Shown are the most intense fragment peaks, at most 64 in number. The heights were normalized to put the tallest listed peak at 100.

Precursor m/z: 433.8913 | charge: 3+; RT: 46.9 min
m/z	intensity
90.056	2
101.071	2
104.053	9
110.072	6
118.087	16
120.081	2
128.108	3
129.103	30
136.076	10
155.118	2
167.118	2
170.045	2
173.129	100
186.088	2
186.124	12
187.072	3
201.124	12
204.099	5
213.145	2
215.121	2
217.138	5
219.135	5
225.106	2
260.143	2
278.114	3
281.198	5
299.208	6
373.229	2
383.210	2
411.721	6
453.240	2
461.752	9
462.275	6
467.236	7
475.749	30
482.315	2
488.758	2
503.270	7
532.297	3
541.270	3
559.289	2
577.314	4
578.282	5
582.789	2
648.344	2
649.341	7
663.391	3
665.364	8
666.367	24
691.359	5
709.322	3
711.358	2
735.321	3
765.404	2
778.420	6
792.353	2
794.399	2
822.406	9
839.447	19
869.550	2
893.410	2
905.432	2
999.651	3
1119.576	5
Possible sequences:
1. KMIGPTHGQMTV [very strong, 99%]
PTMs: none
Calculated mass: 1298.6475 Da
Precursor mass error: +3.5 ppm
Bonds covered: 7 of 11
Taxon: Homo sapiens
Precursor neutral mass: 1298.652 Da
Order taken from the database: K1-M2, G4-H7
Ion assignments:
m/z 118.087: y1
m/z 219.135: y2
m/z 260.143: b2
m/z 373.229: b3
m/z 765.404: b7
m/z 383.210: b7^2
m/z 411.721: b8^2
m/z 475.749: b9^2
m/z 541.270: b10^2
m/z 201.124: y2-H2O
m/z 467.236: b9-NH3^2
m/z 582.789: b11-H2O^2
m/z 101.071: imm. Q
m/z 104.053: imm. M
m/z 110.072: imm. H

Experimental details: In terms of species, the sample is from Homo sapiens. Sample conditions: extract: MHC class I immunoprecipitated peptides. Digestion enzyme: none used. Recorded on orbitrap.